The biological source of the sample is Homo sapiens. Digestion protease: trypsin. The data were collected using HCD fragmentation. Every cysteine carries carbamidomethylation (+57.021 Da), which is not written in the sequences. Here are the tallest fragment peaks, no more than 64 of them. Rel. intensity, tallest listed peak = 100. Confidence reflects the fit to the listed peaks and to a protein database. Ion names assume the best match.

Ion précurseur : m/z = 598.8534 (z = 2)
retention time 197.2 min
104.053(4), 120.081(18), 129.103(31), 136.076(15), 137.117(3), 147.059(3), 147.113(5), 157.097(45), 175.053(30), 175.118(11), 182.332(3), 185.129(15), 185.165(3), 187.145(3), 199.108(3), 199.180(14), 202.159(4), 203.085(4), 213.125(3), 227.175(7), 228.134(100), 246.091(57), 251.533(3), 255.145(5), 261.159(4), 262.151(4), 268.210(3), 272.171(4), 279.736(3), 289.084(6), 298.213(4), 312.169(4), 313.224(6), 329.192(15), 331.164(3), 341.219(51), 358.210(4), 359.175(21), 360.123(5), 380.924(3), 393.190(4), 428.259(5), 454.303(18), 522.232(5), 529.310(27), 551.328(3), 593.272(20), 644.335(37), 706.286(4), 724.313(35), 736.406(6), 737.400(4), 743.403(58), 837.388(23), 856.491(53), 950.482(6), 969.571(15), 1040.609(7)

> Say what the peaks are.
175.118: y1, 272.171: y2, 329.192: y3, 428.259: y4, 529.310: y5, 644.335: y6, 743.403: y7, 856.491: y8, 969.571: y9, 1040.609: y10, 157.097: b1, 228.134: b2, 341.219: b3, 454.303: b4, 255.145: y2-17, 312.169: y3-17, 129.103: a1, 313.224: a3, 185.129: int. AL, 199.180: int. LL-28, 227.175: int. LL, 298.213: int. ALL

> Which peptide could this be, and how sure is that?
[Carbamyl]-LALLVDTVGPR
Estimated probability: 0.99

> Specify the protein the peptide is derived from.
Carboxypeptidase Q (CPQ, Q9Y646), residues 67 to 77.

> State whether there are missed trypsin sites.
Missed cleavages: none.